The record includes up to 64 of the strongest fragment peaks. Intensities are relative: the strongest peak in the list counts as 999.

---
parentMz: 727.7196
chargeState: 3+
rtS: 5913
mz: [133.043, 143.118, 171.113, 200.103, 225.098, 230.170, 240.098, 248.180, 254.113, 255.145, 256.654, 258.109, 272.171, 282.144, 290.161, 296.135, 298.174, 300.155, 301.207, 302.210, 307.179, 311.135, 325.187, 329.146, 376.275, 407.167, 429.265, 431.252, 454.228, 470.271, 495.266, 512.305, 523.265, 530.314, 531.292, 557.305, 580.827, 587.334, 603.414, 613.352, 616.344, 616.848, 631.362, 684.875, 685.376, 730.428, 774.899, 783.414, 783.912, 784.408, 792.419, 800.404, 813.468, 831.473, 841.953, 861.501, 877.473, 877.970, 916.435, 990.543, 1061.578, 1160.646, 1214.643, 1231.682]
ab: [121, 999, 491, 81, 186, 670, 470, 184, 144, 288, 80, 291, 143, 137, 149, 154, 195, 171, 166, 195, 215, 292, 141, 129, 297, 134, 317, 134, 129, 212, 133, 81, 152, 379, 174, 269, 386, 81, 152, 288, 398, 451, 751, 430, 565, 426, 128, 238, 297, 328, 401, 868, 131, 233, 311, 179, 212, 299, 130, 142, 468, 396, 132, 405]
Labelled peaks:
y1 +K(tmt): 376.28
y3 +AR: 603.41
y3++: 302.21
y5 +EE: 861.50
y5++: 431.25
y6 +E: 990.54
y7 +A: 1061.58
y7++: 531.29
y8 +V: 1160.65
y8++: 580.83
y9 +A: 1231.68
y9++: 616.34
y10++ +H: 684.88
y12++ +QS: 792.42
y13++ +V: 841.95
y14++ +A: 877.47
b2 +GI: 171.11
b3 +E: 300.16
y12-H2O++: 783.41
y12-NH3++: 783.91
b3-H2O: 282.14
a2: 143.12
QA internal: 200.10
SH internal: 225.10
EQ-H2O internal: 240.10
EQ internal: 258.11
SHA internal: 296.14
EQA-H2O internal: 311.14
EQA internal: 329.15
whole tag: 230.17
y9++ iso1: 616.85
y10++ iso1: 685.38
y12-NH3++ iso1: 784.41
y14++ iso1: 877.97
Sequence: GIEQAVQSHAVAEEEARK(tmt) (confidence 0.99)
Modified residues: a TMT 6/10/11-plex tag on K18
Chemical formula: C89[13C]4H154N27[15N]O32
Error: -0.9 ppm
Share of listed intensity explained: 62%
Bonds covered: 13 of 17
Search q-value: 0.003
Protein: MICOS complex subunit MIC60 (IMMT, Q16891)
Residues the ladder does not order: G1-I2, Q7-S8, A16-R17

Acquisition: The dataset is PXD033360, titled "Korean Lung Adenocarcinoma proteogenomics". The analysed material came from Homo sapiens. Experimental condition: material: lung tissue; clinical group: never-smoker lung adenocarcinoma without EGFR or ALK alteration; extract: tryptic peptides, high-pH reversed-phase fraction, global proteome; fraction: 4. Protein cleavage by trypsin. Setup: Q Exactive, HCD.